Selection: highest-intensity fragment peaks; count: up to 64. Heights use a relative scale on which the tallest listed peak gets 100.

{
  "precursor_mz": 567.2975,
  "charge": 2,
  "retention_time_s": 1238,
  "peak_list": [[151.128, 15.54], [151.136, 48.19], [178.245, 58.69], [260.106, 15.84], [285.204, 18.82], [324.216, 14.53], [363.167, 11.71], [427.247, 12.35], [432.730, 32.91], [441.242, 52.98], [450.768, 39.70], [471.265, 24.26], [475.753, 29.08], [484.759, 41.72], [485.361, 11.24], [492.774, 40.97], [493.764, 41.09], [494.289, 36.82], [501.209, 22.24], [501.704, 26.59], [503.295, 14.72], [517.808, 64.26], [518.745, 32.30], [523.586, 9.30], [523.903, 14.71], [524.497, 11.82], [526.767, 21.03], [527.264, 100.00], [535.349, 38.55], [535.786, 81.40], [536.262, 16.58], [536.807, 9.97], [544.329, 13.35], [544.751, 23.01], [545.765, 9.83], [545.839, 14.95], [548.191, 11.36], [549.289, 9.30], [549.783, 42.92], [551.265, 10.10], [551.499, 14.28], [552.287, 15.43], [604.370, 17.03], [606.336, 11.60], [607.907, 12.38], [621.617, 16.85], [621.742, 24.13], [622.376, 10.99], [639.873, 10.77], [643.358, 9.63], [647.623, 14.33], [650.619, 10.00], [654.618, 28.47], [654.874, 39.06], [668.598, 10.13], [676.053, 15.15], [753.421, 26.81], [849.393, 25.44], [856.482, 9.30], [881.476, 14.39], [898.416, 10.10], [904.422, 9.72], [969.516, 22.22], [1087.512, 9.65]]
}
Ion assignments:
y(7)	849.393
b(2) +KR	285.204
b(4) +HL	535.349
b(5) +S	622.376
b(6) +M	753.421
b(7) +Q	881.476
b(7) 2+	441.242
b(8) 2+ +S	484.759
y(3)-H2O	363.167
b(5)-H2O	604.370
b(7)-NH3 2+	432.730
b(8)-H2O 2+	475.753
Peptide: KRHLSMQSF
Probability correct: 99%
Formula: C49H80N16O13S
Calculated mass: 1132.5811 Da
Precursor error: -0.6 ppm
Share of listed intensity explained: 21%
Bond coverage: 6 of 8

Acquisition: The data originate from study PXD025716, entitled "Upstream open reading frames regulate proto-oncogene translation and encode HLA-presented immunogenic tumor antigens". Organism of origin: Homo sapiens. Sample conditions: material: CD34-enriched hematopoietic progenitor cells from mobilized blood; clinical group: benign (no hematological malignancy); extract: HLA class I peptides (W6/32 immunoaffinity); method: nano-LC-MS/MS, Orbitrap Fusion Lumos, CID, positive. Digestion: none; peptides measured without protease treatment. Fragmentation = CID.